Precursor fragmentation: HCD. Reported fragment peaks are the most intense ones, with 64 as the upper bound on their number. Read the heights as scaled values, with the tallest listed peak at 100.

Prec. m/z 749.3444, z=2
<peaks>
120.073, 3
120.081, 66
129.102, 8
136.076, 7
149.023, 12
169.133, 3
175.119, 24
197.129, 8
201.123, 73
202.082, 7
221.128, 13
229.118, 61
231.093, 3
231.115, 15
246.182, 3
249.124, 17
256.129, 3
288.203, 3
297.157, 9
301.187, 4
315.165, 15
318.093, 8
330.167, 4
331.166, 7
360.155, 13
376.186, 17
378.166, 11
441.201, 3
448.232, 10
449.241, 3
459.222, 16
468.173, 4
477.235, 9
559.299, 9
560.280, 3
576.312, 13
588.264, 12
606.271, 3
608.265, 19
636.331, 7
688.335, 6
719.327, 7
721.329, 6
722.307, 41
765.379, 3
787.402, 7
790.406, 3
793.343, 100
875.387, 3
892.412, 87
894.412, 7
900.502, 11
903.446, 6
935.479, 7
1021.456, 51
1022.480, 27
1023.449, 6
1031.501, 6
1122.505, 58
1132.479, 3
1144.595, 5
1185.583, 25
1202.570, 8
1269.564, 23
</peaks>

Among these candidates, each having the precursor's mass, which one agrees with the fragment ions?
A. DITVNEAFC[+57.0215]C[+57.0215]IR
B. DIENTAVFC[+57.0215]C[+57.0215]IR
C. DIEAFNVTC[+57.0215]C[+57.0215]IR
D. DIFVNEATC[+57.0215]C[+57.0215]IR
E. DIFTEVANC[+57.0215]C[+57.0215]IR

E - DIFTEVANC[+57.0215]C[+57.0215]IR.

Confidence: high
Peak labels:
* 793.343 = y6
* 892.412 = y7
* 201.123 = a2
* 120.081 = F immonium
* 229.118 = b2
* 1122.505 = y9
* 1021.456 = y8
* 722.307 = y5
* 175.119 = y1
* 1269.564 = y10
* 608.265 = y4
* 376.186 = b3
* 249.124 = int. FT
* 459.222 = b4-18
* 221.128 = int. FT-28
* 360.155 = int. FTE-18
* 588.264 = b5-18
* 378.166 = int. FTE
* 448.232 = y3
* 477.235 = b4
* 330.167 = int. TEV
* 449.241 = a4
* 288.203 = y2
* 606.271 = b5
* 875.387 = y7-17